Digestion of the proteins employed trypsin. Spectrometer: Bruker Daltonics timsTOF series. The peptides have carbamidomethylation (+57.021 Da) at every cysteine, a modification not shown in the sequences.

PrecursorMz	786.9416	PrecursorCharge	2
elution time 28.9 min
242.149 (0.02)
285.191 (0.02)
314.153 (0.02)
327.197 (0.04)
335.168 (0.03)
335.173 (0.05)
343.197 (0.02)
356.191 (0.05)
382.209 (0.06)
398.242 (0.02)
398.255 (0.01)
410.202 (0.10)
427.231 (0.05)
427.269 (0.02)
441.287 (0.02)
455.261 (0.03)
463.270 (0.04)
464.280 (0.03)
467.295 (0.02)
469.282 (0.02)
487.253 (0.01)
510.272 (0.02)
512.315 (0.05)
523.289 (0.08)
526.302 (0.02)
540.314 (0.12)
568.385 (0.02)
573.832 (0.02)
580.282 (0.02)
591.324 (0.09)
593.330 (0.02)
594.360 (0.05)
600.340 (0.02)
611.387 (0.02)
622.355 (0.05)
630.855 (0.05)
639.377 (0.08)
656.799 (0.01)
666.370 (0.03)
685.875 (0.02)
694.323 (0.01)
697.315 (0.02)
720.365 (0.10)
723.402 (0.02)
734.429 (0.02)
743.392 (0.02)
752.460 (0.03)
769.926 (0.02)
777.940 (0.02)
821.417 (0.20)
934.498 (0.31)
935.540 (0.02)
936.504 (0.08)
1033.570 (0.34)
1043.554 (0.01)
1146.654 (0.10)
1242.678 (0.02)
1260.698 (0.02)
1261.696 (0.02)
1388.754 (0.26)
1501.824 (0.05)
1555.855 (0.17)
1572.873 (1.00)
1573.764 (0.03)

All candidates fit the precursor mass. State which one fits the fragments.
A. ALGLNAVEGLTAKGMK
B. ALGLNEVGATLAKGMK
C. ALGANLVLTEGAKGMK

C: ALGANLVLTEGAKGMK. The number of matched b and y ions is 11 for A, 7 for B and 19 for C.

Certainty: 99%
Ion assignments:
m/z 242.149: b3
m/z 335.173: y3
m/z 356.191: internal-LGAN
m/z 398.242: internal-ANLV
m/z 410.202: b5-NH3
m/z 427.231: b5
m/z 463.270: y4
m/z 512.315: a6
m/z 523.289: b6-NH3
m/z 540.314: b6
m/z 573.832: y11^2
m/z 591.324: y6
m/z 611.387: a7
m/z 622.355: b7-NH3
m/z 630.855: y12^2
m/z 639.377: b7
m/z 666.370: y13^2
m/z 685.875: y14-H2O^2
m/z 720.365: y7
m/z 752.460: b8
m/z 777.940: precursor-H2O^2
m/z 821.417: y8
m/z 934.498: y9
m/z 1033.570: y10
m/z 1146.654: y11
m/z 1242.678: y12-H2O
m/z 1260.698: y12
m/z 1261.696: y12 M+1
m/z 1388.754: y14
m/z 1501.824: y15
m/z 1572.873: precursor